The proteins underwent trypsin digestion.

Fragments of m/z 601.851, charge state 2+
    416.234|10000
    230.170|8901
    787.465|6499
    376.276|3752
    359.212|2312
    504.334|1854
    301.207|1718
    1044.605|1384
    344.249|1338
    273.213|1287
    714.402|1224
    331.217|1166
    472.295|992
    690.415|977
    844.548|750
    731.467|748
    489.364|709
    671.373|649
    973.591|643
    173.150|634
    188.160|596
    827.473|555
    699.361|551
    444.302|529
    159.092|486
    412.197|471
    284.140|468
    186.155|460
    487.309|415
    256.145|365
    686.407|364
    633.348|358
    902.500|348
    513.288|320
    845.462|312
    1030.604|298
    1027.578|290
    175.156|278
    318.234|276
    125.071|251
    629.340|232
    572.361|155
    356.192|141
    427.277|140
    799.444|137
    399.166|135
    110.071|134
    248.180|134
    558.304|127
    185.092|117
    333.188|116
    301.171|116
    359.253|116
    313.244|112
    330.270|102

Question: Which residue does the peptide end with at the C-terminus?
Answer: Lysine, symbol K.

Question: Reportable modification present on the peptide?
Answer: Yes, as follows: a TMT 6/10/11-plex tag on the N-terminus and a TMT 6/10/11-plex tag on K7.

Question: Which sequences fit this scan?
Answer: [TMT6plex]-GEPWGAK[TMT6plex]
ID confidence: 0.85
Runners-up: none close

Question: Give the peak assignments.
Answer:
imm(W) 159.09
tag ion 230.17
internal PW-CO 256.15
internal PW 284.14
y1-NH3 359.25
y1 376.28
internal PWGA 412.20
b2 416.23
y3-NH3 487.31
y3 504.33
b3 513.29
a4 671.37
y4 690.42
b4 699.36
y5 787.47

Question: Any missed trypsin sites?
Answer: None.

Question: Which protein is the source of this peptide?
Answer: Cell cycle and apoptosis regulator protein 2 (CCAR2, Q8N163), residues 209 to 215.